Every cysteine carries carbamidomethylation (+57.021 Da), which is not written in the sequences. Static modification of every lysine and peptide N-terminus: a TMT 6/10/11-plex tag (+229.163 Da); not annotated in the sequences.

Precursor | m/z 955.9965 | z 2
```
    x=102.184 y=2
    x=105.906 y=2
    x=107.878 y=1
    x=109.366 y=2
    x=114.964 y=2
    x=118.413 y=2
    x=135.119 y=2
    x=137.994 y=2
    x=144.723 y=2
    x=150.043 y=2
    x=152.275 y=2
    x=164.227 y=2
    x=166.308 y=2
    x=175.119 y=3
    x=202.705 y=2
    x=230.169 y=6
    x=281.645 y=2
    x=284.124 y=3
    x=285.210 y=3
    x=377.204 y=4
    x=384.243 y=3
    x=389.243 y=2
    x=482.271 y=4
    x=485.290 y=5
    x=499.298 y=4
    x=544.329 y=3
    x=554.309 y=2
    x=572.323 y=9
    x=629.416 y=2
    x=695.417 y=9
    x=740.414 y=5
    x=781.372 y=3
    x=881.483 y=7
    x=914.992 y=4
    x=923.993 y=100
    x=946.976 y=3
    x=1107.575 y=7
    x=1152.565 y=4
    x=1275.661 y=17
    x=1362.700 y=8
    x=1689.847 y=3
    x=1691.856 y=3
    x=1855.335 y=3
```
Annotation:
175.119 → y1
499.298 → y4
695.417 → y6
881.483 → y8
1107.575 → y10
1275.661 → y12
1362.700 → y13
377.204 → b1
482.271 → y4-17
384.243 → b2-64
485.290 → b3-64
572.323 → b4-64
740.414 → b6-64
1152.565 → b10-64
923.993 → parent-64^2+
284.124 → internal PEG
230.169 → cleaved tag
Best match: M(ox)ATSPAPEGEPVPQVR, very high, 99%
Formula: C79[13C]4H136N21[15N]O27S
Mass error: +0.7 ppm
Cleavages seen: 8 of 15
Residues whose order the peaks leave open: A2-T3, P5-A6, P7-E8, G9-E10, P11-V12, P13-V15

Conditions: Sample from Felis catus. Recorded for this sample: material: kidney cortex. Proteins were subjected to digestion with trypsin. MS instrument: Orbitrap Fusion Lumos.